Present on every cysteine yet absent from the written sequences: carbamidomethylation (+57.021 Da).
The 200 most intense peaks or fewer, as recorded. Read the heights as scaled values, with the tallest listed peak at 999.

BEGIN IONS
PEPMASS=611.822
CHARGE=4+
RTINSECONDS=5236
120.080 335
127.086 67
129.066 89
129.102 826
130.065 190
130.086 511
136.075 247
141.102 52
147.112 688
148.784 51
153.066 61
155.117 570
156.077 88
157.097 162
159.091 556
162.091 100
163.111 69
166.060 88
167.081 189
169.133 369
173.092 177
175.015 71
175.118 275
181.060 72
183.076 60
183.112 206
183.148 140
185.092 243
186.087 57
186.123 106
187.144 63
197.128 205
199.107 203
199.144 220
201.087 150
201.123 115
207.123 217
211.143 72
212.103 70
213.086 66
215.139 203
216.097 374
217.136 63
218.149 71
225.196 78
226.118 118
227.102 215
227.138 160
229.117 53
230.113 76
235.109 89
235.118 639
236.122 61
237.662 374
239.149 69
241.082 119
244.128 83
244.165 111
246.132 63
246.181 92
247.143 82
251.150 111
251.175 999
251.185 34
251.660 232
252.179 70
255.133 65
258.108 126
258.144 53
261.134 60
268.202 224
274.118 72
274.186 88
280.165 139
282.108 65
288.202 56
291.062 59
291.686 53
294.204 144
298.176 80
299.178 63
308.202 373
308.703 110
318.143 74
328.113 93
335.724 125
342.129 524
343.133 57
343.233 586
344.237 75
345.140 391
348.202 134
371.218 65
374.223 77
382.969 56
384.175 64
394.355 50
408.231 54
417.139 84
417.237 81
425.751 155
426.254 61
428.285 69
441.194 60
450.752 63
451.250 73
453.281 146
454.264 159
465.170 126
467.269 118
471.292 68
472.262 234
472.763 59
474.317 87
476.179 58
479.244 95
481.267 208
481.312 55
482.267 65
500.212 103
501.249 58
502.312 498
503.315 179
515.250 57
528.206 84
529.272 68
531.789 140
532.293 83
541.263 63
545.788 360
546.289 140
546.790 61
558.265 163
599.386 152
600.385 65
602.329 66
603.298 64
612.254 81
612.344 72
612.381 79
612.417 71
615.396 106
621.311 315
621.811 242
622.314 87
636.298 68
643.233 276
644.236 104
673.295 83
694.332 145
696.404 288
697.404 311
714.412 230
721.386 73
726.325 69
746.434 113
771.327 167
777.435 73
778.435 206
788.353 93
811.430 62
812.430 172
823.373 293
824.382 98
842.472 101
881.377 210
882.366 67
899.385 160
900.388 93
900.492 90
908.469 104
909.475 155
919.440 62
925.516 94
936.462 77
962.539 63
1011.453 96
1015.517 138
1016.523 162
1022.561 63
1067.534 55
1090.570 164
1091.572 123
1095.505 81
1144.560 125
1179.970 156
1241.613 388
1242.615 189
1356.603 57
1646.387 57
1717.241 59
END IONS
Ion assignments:
- 147.112: y1
- 246.181: y2
- 343.233: y3
- 471.292: y4
- 599.386: y5
- 714.412: y6
- 900.492: y7
- 450.752: y7^2
- 1015.517: y8
- 1144.560: y9
- 1241.613: y10
- 621.311: y10^2
- 268.202: b2
- 502.312: b4
- 251.660: b4^2
- 615.396: b5
- 308.202: b5^2
- 746.434: b6
- 417.237: b7^2
- 481.267: b8^2
- 1090.570: b9
- 545.788: b9^2
- 602.329: b10^2
- 129.102: y1-18
- 130.086: y1-17
- 453.281: y4-18
- 454.264: y4-17
- 291.686: y5-17^2
- 696.404: y6-18
- 251.175: b2-17
- 408.231: b7-18^2
- 472.262: b8-18^2
- 474.317: a4
- 342.129: int PED
- 345.140: int SQE
- 348.202: int PHL
- 417.139: int DWD
- 476.179: int MSQE
- 479.244: int PHLM
- 528.206: int PEDW
- 558.265: int WDKQ
- 643.233: int PEDWD
- 694.332: int PHLMSQ
- 771.327: int PEDWDK
- 159.091: W immonium
- 252.179: b2-17 13C
- 308.703: b5^2 13C
- 343.133: int PED 13C
- 344.237: y3 13C
- 472.763: b8-18^2 13C
- 503.315: b4 13C
- 546.289: b9^2 13C
- 546.790: b9^2 13C2
- 600.385: y5 13C
- 621.811: y10^2 13C
- 622.314: y10^2 13C2
- 644.236: int PEDWD 13C
- 1016.523: y8 13C
- 1091.572: b9 13C
- 1242.615: y10 13C
Candidate: [+26.0157]-IKPHLMSQELPEDWDKQPVK
Posterior probability: 90%
Other possibilities: none close
PTMs: an acetaldehyde adduct on the N-terminus | Calculated monoisotopic mass: 2443.2570 Da | Matched intensity: 46% | Bond coverage: 17 of 19 | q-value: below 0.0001 | Protein: Protein disulfide-isomerase (P4HB, P07237) | Taxon: Homo sapiens | Observed mass: 2443.259 Da

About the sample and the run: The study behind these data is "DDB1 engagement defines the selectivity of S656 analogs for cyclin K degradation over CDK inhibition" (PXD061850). Organism(s): Homo sapiens. Conditions of this sample: strain: OCI-AML5; material: cells. Proteins were subjected to digestion with trypsin. Instrument: Q Exactive HF; fragmentation: HCD.